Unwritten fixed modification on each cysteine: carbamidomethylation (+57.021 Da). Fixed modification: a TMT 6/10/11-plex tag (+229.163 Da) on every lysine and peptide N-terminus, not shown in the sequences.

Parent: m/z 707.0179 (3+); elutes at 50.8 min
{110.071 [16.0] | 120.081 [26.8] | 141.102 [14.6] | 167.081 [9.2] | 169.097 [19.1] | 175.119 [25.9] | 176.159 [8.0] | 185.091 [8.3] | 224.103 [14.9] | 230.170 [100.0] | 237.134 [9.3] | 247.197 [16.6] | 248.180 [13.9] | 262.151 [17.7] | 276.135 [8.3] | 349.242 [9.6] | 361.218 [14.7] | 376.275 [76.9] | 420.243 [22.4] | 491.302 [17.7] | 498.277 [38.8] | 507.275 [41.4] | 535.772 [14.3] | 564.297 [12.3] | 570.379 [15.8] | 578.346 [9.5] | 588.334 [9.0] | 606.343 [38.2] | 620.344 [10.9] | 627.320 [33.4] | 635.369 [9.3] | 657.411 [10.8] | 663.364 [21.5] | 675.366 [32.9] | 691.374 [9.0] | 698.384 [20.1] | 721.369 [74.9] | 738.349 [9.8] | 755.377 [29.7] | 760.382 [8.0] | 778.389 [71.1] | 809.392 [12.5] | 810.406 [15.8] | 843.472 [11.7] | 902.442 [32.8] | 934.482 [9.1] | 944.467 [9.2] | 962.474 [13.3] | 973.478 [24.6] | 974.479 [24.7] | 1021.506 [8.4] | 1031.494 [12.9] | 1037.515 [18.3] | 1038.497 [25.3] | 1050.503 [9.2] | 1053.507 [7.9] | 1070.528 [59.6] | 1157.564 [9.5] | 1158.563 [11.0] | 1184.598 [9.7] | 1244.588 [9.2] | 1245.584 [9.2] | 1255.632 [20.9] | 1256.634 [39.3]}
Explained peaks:
175.119 y1 +R
262.151 y2 +S
361.218 y3 +V
498.277 y4 +H
627.320 y5 +E
755.377 y6 +Q
902.442 y7 +F
973.478 y8 +A
1070.528 y9 +P
535.772 y9++
1157.564 y10 +S
1244.588 y11 +S
420.243 b1 +W[Trp->Kynurenin]
507.275 b2 +S
606.343 b3 +V
721.369 b4 +D
778.389 b5 +G
962.474 b7 +PS
738.349 y6-NH3
1053.507 y9-NH3
588.334 b3-H2O
760.382 b5-H2O
944.467 b7-H2O
1031.494 b8-H2O
578.346 a3
934.482 a7
141.102 int. PA-CO
167.081 int. PS-H2O
169.097 int. PA
185.091 int. PS
237.134 int. HV
276.135 int. FQ
110.071 Imm-H
120.081 Imm-F
230.170 cleaved tag
974.479 y8 iso1
1158.563 y10 iso1
1245.584 y11 iso1
Peptide call: W[Trp->Kynurenin]SVDGPSSPAFQEHVSR, probability 90%
Formula: C90[13C]4H140N25[15N]O30
Precursor error: -0.7 ppm
Share of listed intensity explained: 66%
Bond coverage: 16 of 16
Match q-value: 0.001
Protein match: Lanosterol synthase (Lss, Q8BLN5)
Order not shown by the fragments: none

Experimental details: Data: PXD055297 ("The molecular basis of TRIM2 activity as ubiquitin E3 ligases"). Organisms in this study: Homo sapiens and Mus musculus. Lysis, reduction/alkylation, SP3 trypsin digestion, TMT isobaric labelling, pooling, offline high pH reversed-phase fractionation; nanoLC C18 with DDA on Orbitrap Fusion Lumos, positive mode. Conditions of this sample: method: TMT isobaric labelling, high pH reversed-phase fractionation, nanoLC-MS/MS DDA; fraction: fraction 11. The peptides result from digestion with trypsin. The spectra were recorded with HCD fragmentation.